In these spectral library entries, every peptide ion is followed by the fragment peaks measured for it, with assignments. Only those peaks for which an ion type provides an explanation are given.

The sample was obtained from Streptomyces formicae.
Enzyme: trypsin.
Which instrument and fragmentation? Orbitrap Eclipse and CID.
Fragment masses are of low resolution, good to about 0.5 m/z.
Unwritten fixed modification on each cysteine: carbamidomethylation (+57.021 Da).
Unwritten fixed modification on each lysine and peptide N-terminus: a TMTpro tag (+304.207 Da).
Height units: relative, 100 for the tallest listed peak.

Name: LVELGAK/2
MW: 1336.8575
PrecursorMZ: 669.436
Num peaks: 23
390.3 21 a1+
418.3 83 b1+
451.4 71 y1+
452.3 3 y1+ 13C
517.5 68 b2+
522.4 44 y2+
579.4 78 y3+
580.4 18 y3+ 13C
646.4 73 b3+
647.5 5 b3+ 13C
660.5 42 prec-H2O++
692.5 58 y4+
693.4 10 y4+ 13C
731.5 11 a4+
759.5 62 b4+
760.4 5 b4+ 13C
803.5 15 y5-H2O+
816.6 31 b5+
821.6 70 y5+
887.5 30 b6+
888.5 3 b6+ 13C
920.6 100 y6+
921.6 12 y6+ 13C
Confidence: high

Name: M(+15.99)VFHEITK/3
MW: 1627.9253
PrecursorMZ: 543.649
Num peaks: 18
418.3 33 b4++
451.3 37 y1+
466.3 14 y5++
482.7 100 b5++
535.4 22 y2-NH3+
537.9 36 prec-H2O+++
552.4 66 y2+
553.3 19 y2+ 13C
590.3 13 b7++
665.5 37 y3+
666.5 13 y3+ 13C
698.4 14 b3+
699.3 8 b3+ 13C
794.5 21 y4+
795.5 8 y4+ 13C
835.5 6 b4+
836.4 2 b4+ 13C
931.5 3 y5+
Confidence: high

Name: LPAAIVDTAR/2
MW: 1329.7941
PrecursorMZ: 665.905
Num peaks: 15
347.2 22 y3+
390.3 14 a1+
418.3 51 b1+
419.3 2 b1+ 13C
558.4 3 a3+
586.4 2 b3+
639.5 20 b4-H2O+
656.8 11 prec-H2O++
770.5 9 b5+
869.5 7 b6+
913.5 100 y9+
914.5 11 y9+ 13C
956.6 2 a7+
984.6 34 b7+
1156.7 3 b9+
Confidence: high

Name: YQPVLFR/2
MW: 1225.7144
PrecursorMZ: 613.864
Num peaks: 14
305.2 18 y2-NH3+
322.2 7 y2+
418.2 10 y3-NH3+
435.3 8 y3+
440.2 9 a1+
468.3 36 b1+
596.4 100 b2+
604.8 35 prec-H2O++
631.4 24 y5+
632.3 4 y5+ 13C
759.4 25 y6+
792.5 35 b4+
905.6 43 b5+
1052.6 31 b6+
Confidence: fairly high